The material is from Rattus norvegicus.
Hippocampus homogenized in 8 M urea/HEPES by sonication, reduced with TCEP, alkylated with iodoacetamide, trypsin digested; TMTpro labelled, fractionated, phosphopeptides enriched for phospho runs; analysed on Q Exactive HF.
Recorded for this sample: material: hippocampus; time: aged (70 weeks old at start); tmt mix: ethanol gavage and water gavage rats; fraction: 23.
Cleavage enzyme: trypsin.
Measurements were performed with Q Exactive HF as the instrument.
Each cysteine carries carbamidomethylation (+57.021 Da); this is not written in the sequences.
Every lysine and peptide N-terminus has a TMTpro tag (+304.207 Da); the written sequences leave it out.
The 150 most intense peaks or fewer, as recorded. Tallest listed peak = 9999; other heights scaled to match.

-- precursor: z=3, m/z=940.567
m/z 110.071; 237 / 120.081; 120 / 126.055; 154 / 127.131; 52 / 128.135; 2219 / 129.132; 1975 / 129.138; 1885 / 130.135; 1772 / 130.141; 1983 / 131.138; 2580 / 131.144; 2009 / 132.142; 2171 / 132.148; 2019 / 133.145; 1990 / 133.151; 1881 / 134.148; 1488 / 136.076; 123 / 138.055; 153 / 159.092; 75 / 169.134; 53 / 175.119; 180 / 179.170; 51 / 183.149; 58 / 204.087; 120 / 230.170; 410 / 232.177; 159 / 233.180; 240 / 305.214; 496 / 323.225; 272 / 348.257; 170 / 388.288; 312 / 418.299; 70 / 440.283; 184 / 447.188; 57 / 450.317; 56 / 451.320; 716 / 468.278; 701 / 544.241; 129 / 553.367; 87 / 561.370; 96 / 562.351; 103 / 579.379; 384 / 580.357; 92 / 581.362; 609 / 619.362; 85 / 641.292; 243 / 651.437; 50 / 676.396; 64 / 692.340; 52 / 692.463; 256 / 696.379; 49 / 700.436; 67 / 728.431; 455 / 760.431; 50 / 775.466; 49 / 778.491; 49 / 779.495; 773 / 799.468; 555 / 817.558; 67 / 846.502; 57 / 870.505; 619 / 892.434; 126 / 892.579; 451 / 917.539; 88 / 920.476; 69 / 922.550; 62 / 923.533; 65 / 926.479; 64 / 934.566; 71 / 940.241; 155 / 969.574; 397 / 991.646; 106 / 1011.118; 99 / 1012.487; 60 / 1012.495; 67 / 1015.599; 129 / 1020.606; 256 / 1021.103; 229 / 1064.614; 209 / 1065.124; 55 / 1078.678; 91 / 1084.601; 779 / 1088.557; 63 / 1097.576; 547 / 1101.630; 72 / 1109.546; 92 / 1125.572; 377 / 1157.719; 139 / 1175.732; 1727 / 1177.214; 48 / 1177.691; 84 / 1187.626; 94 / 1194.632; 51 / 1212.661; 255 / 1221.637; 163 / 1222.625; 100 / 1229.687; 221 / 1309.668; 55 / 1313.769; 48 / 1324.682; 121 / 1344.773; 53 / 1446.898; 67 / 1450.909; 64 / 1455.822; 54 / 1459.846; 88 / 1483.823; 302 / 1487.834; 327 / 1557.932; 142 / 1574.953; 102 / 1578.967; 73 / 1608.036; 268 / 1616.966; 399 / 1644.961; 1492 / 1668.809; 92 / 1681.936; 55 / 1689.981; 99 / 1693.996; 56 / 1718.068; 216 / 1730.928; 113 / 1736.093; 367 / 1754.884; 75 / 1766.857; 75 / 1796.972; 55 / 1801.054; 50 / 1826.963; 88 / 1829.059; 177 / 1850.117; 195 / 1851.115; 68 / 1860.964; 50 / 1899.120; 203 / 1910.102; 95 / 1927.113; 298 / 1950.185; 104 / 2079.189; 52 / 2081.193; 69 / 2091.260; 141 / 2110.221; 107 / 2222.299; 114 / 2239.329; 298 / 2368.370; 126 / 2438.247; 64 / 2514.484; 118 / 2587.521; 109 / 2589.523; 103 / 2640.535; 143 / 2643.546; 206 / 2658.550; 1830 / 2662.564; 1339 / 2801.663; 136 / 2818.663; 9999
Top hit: YIFAAVDQKPSVISLQK
Conf.: 99%
Other candidates: none close
Mods: only the fixed ones; Calculated mass: 2818.6778 Da; Matched intensity: 61%; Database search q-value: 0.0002; Residues the ladder does not order: none
Labelled peaks: y1 (451.320), y2 (579.379), y3 (692.463), y4 (779.495), y5 (892.579), y6 (991.646), y7 (1078.678), y8 (1175.732), y9 (1608.036), y10 (1736.093), y12 (1950.185), y13++ (1011.118), y15 (2239.329), b1 (468.278), b2 (581.362), b3 (728.431), b4 (799.468), b5 (870.505), b6 (969.574), b7 (1084.601), b8 (1212.661), b9 (1644.961), b11 (1829.059), b14++ (1064.614), y2-H2O (561.370), y2-NH3 (562.351), y8-H2O (1157.719), y10-H2O (1718.068), y15-NH3 (2222.299), b12-H2O (1910.102), b14-H2O (2110.221), a1 (440.283), a2 (553.367), a3 (700.436), a9 (1616.966), a11 (1801.054), parent-H2O+++ (934.566), internal DQK (676.396), internal VDQK (775.466), imm(F) (120.081), imm(Y) (136.076), cleaved tag (305.214), reporter (127.131), reporter (128.135), reporter (129.132), reporter (129.138), reporter (130.135), reporter (130.141), reporter (131.138), reporter (131.144), reporter (132.142), reporter (132.148), reporter (133.145), reporter (133.151), reporter (134.148), b14++ isotope (1065.124)